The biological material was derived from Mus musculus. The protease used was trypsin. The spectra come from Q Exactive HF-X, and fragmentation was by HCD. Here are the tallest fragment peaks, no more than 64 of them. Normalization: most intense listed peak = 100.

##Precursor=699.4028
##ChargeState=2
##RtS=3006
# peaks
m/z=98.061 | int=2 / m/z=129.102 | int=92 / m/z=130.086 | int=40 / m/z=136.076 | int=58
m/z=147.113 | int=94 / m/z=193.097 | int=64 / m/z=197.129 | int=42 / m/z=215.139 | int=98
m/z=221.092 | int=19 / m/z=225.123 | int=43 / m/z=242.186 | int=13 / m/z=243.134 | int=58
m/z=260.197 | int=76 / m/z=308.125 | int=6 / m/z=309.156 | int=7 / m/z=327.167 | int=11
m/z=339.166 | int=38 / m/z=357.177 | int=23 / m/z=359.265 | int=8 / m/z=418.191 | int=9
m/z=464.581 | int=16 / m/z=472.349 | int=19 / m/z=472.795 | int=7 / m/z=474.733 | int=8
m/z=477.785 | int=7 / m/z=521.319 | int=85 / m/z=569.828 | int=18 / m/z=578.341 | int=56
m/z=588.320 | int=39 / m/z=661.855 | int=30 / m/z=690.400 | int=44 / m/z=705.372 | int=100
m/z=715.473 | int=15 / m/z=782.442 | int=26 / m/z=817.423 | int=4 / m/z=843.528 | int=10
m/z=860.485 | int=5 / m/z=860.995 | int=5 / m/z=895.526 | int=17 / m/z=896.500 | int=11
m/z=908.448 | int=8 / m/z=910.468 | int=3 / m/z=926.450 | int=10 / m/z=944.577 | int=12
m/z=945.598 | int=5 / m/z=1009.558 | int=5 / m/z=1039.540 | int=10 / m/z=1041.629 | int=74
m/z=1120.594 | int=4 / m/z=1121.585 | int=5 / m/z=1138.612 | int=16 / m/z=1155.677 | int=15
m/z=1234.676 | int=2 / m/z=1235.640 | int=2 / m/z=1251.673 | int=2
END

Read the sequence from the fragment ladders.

A neutral mass of 1396.791 Da follows from the precursor at m/z 699.4028 with charge 2+.

Start at 19.018 (water plus a proton) and follow the y series from the C-terminus:
y1 147.113: +128.095 = K
y2 260.197: +113.084 = L/I
y3 359.265: +99.068 = V
y4 472.349: +113.084 = L/I
y6 715.473: +243.124 = a mass that would fit D + K, or R + S
y7 843.528: +128.055 = Q
y8 944.577: +101.049 = T
y9 1041.629: +97.052 = P
y10 1155.677: +114.048 = N
Taking the last y ion from MH+ leaves 242.12 = a mass that would fit E + L/I, or K + N, or N + Q

b fragments, read from the N-terminus, starting with one proton (1.007):
b2 243.134: +242.127 = a mass that would fit E + L/I, or K + N
b3 357.177: +114.043 = N
b? 926.450: +569.273 = a stretch that the mass alone does not identify
b? 1039.540: +113.090 = L/I
b? 1138.612: +99.072 = V
Step from the final b ion to the whole peptide (MH+ - H2O): 241.18 = a mass that would fit K + L/I

What the steps support is [gap 242.127]NPTQ[gap 243.124]LVLK; they leave the rest open. L is written for L/I.

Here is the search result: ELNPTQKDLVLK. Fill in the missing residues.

The gap of 242.127 is EL, calculated 242.127.
The gap of 243.124 is KD, calculated 243.122.
The whole peptide comes to 1396.793 Da, against 1396.791 measured.

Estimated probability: 0.99
Matched peaks:
y1 147.11
y2 260.20
y3 359.27
y4 472.35
y6 715.47
y7 843.53
y8 944.58
y8²⁺ 472.80
y9 1041.63
y9²⁺ 521.32
y10 1155.68
y10²⁺ 578.34
b2 243.13
b3 357.18
b8 926.45
b9 1039.54
b10 1138.61
y1-H2O 129.10
y1-NH3 130.09
y2-H2O 242.19
y10-NH3²⁺ 569.83
b2-H2O 225.12
b3-H2O 339.17
b8-H2O 908.45
b10-H2O 1120.59
b10-NH3 1121.59
b11-NH3 1234.68
a2 215.14
prec-H2O²⁺ 690.40
internal-PTQ-H2O 309.16
internal-PTQ 327.17